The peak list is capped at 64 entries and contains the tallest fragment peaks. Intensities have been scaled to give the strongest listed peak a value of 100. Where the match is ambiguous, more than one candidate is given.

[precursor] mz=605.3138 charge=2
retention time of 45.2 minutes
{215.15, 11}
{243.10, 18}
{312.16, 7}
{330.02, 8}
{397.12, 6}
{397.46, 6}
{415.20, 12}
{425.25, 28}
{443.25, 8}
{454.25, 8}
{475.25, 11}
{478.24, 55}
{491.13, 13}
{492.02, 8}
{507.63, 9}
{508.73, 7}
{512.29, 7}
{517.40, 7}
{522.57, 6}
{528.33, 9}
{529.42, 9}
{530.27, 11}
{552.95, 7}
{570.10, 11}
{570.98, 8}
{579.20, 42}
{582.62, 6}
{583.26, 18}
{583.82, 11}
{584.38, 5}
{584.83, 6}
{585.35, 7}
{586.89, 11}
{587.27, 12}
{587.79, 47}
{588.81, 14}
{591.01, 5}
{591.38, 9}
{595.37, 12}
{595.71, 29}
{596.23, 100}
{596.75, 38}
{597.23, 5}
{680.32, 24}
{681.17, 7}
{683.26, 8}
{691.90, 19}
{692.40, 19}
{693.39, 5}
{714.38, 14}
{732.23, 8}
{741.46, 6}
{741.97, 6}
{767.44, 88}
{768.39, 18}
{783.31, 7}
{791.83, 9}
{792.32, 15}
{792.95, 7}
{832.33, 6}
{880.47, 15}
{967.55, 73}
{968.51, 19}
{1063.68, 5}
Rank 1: LESISAMPAYK
ID confidence: 99%
PTMs: none | Monoisotopic mass: 1208.6111 Da | Bond coverage: 5 of 10 | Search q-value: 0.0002 | Precursor neutral mass: 1208.613 Da | Residues whose order the peaks leave open: L1-E2, A6-M7, P8-K11
Peak labels: 215.15 (a2), 243.10 (b2), 312.16 (b3-H2O), 330.02 (b3), 415.20 (a4), 425.25 (b4-H2O), 443.25 (b4), 475.25 (y9-H2O++), 478.24 (y4), 512.29 (b5-H2O), 530.27 (b5), 583.26 (b6-H2O), 596.23 (prec-H2O++), 680.32 (y6), 681.17 (y6 isotope), 714.38 (b7-H2O), 732.23 (b7), 767.44 (y7), 768.39 (y7 isotope), 880.47 (y8), 967.55 (y9), 968.51 (y9 isotope)

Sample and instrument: Species sampled: Arabidopsis thaliana. Experimental condition: strain: Col-0; material: seedlings; time: 12 days growth; extract: Strep-Tactin affinity purification of TST-AGO1 complexes. Digestion was done with trypsin. Instrument and fragmentation method: Orbitrap Fusion, CID. Low-resolution MS/MS; allow 0.5 m/z on fragment masses.